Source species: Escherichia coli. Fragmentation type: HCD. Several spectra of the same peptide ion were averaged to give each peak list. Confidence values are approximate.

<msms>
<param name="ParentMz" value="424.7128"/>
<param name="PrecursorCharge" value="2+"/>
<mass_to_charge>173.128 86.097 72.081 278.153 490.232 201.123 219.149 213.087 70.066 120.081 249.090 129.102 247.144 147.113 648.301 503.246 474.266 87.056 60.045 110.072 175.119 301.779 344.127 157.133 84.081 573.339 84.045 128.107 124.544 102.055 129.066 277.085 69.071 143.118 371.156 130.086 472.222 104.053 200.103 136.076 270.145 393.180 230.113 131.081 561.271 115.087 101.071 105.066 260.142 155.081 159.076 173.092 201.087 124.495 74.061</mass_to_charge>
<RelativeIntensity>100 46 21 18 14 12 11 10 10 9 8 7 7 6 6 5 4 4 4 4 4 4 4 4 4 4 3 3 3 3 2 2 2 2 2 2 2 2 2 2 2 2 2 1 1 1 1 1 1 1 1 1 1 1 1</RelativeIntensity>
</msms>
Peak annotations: 147.11 [y1+ +K], 278.15 [y2+ +M], 393.18 [y3+ +D], 490.23 [y4+ +P], 561.27 [y5+ +A], 648.30 [y6+ +S], 201.12 [b2+ +SI], 129.10 [y1-H2O+], 130.09 [y1-NH3+], 260.14 [y2-H2O+], 472.22 [y4-H2O+], 270.15 [b3-H2O+], 60.05 [a1+], 173.13 [a2+], 131.08 [int. SA-CO], 159.08 [int. SA], 213.09 [int. PD], 344.13 [int. PDM], 371.16 [int. SAPD], 70.07 [imm(P)], 84.08 [imm(K-NH3)], 86.10 [imm(L/I)], 104.05 [imm(M)]
Rank 1: SISAPDMK
Estimated confidence: confident
Modifications: none
Chemical formula: C35H61N9O13S
Share of listed intensity explained: 67%
Bonds covered: 6 of 7
Source protein: Iron(3+)-hydroxamate import system permease protein FhuB (fhuB, P06972)
Location: 328-335
Protein's organism: Escherichia coli